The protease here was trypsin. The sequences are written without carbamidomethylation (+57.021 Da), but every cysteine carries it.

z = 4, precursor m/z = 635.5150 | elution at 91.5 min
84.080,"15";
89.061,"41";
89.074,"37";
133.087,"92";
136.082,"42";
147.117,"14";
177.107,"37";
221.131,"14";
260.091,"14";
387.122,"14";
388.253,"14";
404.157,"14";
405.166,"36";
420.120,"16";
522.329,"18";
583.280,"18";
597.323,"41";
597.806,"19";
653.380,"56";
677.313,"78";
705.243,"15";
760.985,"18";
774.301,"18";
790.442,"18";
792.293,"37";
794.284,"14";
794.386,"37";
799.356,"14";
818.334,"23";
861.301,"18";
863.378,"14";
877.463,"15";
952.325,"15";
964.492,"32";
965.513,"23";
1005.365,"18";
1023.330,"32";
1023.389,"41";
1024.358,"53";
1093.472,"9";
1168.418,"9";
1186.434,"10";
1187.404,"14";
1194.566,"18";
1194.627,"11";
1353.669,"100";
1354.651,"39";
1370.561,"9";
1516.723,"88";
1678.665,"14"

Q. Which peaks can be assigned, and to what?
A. 147.117 is y1 +K; 388.253 is y4 +GAI; 653.380 is y6 +HQ; 790.442 is y7 +H; 877.463 is y8 +S; 964.492 is y9 +S; 597.323 is y11 2+ +TQ; 1353.669 is y12 +C; 677.313 is y12 2+; 1516.723 is y13 +Y; 794.386 is y14 2+ +A; 260.091 is b3 +SGD; 420.120 is b4 +C; 792.293 is b7 +KED; 952.325 is b8 +C; 1186.434 is b10 +AY; 1005.365 is b9-H2O; 1168.418 is b10-H2O

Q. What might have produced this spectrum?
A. SGDCKEDCAYCTQSSHHQGAIK, firm, 99%

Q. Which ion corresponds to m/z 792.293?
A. m/z 792.293 is identified as b7, representing the first 7 residues (SGDCKED), charge 1+.

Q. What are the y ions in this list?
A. y1, y4, y6, y7, y8, y9, y11, y12, y13 and y14.

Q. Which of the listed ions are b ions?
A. b3, b4, b7, b8 and b10.

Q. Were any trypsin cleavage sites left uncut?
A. n = 1; after K5.